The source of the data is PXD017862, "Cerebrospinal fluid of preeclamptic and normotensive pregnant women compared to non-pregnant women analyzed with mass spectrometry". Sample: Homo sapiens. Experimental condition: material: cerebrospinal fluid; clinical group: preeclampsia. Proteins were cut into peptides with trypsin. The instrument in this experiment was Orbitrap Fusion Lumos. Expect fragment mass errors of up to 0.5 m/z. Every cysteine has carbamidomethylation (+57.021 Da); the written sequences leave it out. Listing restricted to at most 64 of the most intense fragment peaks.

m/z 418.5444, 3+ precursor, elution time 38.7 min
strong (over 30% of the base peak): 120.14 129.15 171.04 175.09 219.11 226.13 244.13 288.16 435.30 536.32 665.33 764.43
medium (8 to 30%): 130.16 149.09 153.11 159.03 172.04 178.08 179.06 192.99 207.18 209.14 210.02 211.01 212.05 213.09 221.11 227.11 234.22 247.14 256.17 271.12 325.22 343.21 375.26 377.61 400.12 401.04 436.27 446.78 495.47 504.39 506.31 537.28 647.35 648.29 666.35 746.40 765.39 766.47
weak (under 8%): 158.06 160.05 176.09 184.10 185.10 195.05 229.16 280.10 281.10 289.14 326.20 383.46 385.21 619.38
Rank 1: DMDKVETFLR
Confidence: near certain, 99%
Formula: C54H88N14O18S; Monoisotopic mass: 1252.6122 Da; Share of listed intensity explained: 45%; Bond coverage: 8 of 9; Residues whose order the peaks leave open: D1-M2
Assignments: 175.09: y1; 288.16: y2; 435.30: y3; 536.32: y4; 665.33: y5; 764.43: y6; 446.78: y7 2+; 504.39: y8 2+; 247.14: b2; 158.06: y1-NH3; 271.12: y2-NH3; 229.16: b2-H2O; 219.11: a2; 120.14: imm. F; 436.27: y3 iso1; 537.28: y4 iso1; 666.35: y5 iso1; 765.39: y6 iso1